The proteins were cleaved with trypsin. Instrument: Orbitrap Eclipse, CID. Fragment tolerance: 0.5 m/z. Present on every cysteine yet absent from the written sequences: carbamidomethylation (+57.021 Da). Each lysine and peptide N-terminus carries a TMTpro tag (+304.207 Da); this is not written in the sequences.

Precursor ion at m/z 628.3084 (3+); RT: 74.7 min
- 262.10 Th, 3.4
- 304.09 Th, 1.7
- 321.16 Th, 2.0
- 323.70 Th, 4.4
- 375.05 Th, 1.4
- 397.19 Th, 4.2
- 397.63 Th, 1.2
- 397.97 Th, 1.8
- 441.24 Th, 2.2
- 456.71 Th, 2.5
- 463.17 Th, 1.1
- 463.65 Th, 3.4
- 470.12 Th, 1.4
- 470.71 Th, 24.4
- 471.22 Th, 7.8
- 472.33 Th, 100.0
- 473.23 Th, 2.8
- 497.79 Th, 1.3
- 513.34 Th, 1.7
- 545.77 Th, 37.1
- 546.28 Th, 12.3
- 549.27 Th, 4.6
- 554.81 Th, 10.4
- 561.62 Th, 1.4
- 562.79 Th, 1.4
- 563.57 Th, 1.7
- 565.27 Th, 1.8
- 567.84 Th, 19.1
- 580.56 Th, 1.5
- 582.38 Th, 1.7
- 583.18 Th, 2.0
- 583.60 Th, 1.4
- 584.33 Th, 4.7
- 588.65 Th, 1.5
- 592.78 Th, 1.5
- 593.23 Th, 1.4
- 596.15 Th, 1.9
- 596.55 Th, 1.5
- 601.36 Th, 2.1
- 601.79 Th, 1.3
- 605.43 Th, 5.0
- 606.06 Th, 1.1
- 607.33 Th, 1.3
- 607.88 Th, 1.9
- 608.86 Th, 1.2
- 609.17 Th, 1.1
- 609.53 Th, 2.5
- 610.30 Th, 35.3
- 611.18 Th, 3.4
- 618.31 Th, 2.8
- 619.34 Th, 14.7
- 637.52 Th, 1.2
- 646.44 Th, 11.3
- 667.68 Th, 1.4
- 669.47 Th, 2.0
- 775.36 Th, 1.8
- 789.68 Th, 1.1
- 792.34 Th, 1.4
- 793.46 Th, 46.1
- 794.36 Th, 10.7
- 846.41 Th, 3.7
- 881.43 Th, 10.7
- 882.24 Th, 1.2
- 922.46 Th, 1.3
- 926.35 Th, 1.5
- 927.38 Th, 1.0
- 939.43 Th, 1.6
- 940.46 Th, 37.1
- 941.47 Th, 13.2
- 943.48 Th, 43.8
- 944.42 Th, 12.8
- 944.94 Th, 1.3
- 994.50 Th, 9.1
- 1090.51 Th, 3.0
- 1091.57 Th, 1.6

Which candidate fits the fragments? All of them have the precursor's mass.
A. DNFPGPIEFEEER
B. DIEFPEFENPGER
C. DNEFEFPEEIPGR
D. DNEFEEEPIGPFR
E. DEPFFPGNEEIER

E (DEPFFPGNEEIER).

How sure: confident, 99%
Labelled peaks: 323.70 b3^2, 397.19 b4^2, 470.71 b5^2, 472.33 y8^2, 545.77 y9^2, 546.28 y4, 549.27 b2, 610.30 y10-H2O^2, 618.31 a3, 619.34 y10^2, 646.44 b3, 793.46 b4, 794.36 b4 isotope, 846.41 y7, 940.46 b5, 941.47 b5 isotope, 943.48 y8, 944.42 y8 isotope, 1090.51 y9, 1091.57 y9 isotope